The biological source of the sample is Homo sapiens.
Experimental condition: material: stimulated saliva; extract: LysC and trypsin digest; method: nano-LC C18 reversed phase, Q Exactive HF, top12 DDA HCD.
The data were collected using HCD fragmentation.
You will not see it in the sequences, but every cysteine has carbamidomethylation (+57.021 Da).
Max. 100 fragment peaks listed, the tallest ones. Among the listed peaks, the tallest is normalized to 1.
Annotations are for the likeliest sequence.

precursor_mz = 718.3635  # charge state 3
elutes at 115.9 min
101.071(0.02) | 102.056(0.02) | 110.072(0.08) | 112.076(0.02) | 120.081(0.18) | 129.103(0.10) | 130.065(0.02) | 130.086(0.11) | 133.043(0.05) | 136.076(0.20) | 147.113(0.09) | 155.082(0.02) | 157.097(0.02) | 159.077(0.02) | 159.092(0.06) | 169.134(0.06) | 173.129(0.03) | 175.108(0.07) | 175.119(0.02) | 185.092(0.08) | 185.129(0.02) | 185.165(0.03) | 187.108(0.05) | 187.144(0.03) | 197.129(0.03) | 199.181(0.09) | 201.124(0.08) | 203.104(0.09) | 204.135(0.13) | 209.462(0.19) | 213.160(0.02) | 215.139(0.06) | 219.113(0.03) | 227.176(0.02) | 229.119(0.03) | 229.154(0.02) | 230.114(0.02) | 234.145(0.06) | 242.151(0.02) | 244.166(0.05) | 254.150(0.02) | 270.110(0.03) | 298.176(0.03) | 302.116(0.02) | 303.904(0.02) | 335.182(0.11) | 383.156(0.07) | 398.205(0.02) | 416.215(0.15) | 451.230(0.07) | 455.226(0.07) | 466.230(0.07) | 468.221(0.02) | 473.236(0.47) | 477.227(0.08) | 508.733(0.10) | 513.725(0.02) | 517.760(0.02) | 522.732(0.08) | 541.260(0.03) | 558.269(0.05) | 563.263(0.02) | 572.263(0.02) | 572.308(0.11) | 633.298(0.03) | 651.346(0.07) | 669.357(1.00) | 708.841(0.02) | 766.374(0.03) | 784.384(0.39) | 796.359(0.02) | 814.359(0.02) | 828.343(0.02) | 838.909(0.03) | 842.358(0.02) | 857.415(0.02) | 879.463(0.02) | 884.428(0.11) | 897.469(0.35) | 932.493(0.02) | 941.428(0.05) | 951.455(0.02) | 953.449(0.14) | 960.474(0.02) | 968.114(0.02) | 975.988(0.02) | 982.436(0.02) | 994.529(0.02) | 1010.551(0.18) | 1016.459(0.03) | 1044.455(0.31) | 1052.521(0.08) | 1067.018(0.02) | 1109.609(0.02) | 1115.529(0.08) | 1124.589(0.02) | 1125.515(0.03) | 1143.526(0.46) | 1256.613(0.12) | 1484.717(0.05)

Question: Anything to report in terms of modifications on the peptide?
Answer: No modification to report.

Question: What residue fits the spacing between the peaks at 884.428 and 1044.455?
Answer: Measured gap 160.027 versus residue mass 160.031: a match to cysteine (C) with carbamidomethylation.

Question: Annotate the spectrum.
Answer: {"y1": 147.113, "y2": 204.135, "y4": 416.215, "y5": 473.236, "y6": 572.308, "y7": 669.357, "y7²⁺": 335.182, "y8": 784.384, "y9": 897.469, "y10": 1010.551, "y18²⁺": 975.988, "b2": 203.104, "b8": 884.428, "b9": 1044.455, "b9²⁺": 522.732, "b10": 1143.526, "b10²⁺": 572.263, "b11": 1256.613, "b13": 1484.717, "y1-H2O": 129.103, "y1-NH3": 130.086, "y2-NH3": 187.108, "y4-H2O": 398.205, "y5-H2O": 455.226, "y7-H2O": 651.346, "y8-H2O": 766.374, "y9-H2O": 879.463, "b2-H2O": 185.092, "b3-H2O": 298.176, "b9-H2O²⁺": 513.725, "b10-H2O": 1125.515, "b10-H2O²⁺": 563.263, "a2": 175.108, "a9": 1016.459, "a10": 1115.529, "internal-GP": 155.082, "internal-VG": 157.097, "internal-PV-CO": 169.134, "internal-VI-CO": 185.165, "internal-TL-CO": 187.144, "internal-PV": 197.129, "internal-IL-CO": 199.181, "internal-LD-CO": 201.124, "internal-VI": 213.160, "internal-TL": 215.139, "internal-IL": 227.176, "internal-LD": 229.119, "internal-PVG": 254.150, "internal-GPD": 270.110, "internal-PVGPD": 466.230, "immonium H": 110.072, "immonium C(cam)": 133.043, "immonium Y": 136.076}

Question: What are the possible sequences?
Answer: TTLGPHNYCVILDPVGPDGK
ID confidence: near certain, 99%
Not ruled out: nothing close

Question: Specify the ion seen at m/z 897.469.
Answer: The peak at m/z 897.469 is y9: the last 9 residues (LDPVGPDGK), charge 1+.

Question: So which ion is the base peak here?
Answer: The peak at m/z 669.357 belongs to y7, i.e. the last 7 residues (PVGPDGK), charge 1+.

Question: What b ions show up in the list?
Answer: b2, b8, b9, b10, b11 and b13.